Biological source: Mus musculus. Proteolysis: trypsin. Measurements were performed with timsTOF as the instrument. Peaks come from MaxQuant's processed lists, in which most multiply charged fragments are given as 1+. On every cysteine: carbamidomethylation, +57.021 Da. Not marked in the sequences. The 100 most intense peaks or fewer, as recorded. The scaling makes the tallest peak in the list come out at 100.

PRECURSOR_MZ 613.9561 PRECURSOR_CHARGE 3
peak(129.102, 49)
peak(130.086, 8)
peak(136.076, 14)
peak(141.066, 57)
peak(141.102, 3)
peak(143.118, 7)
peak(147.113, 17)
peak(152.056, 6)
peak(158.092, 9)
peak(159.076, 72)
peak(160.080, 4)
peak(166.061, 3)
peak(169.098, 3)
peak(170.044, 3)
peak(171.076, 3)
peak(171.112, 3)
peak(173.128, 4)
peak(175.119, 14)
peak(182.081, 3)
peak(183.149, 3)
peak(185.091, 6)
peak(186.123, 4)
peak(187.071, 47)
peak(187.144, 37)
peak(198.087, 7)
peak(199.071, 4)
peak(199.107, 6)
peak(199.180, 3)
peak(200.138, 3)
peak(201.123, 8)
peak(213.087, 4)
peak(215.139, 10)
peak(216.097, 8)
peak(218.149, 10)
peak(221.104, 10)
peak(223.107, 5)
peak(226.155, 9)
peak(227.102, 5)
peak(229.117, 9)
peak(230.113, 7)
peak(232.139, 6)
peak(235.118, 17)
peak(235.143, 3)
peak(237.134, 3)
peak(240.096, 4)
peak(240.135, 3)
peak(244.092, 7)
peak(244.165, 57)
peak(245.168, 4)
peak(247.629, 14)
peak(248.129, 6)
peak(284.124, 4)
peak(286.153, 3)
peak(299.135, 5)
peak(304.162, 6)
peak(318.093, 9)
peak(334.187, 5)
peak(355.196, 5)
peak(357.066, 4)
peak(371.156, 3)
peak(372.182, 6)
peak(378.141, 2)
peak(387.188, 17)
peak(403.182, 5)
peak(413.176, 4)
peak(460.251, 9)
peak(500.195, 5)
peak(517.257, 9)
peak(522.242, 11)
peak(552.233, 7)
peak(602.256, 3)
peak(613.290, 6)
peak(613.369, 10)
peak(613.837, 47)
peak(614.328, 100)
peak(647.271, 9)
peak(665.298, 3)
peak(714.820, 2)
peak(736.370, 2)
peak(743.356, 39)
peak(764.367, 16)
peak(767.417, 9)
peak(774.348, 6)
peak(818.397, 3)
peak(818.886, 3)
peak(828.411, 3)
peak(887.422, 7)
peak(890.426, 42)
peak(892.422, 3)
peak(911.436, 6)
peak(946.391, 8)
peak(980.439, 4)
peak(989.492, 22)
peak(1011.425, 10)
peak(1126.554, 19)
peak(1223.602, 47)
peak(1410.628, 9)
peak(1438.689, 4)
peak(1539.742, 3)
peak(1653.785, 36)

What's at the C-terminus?
K (lysine).

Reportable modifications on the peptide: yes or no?
The answer is no.

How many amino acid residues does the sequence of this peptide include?
18 residues.

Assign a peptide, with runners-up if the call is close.
GEGGTTNPHVFPEGSEPK
Reliability: confident

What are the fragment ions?
mz,ion
129.102,y(1)-H2O
130.086,y(1)-NH3
147.113,y(1)
159.076,a(2)
160.080,a(2) M+1
187.071,b(2)
199.107,int. PE-CO
216.097,a(3)
226.155,y(2)-H2O
227.102,int. PE
235.118,int. PH
237.134,int. HV
244.092,b(3)
244.165,y(2)
245.168,y(2) M+1
284.124,int. PEG
334.187,int. PHV
355.196,y(3)-H2O
371.156,int. PEGS
372.182,y(7)^2
500.195,int. PEGSE
517.257,y(5)
743.356,y(7)
818.397,y(16)-H2O^2
818.886,y(16)-NH3^2
890.426,y(8)
989.492,y(9)
1126.554,y(10)
1223.602,y(11)
1438.689,y(13)
1539.742,y(14)
1653.785,y(16)

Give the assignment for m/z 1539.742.
m/z 1539.742 corresponds to y(14), i.e. the last 14 residues (TTNPHVFPEGSEPK), charge 1+.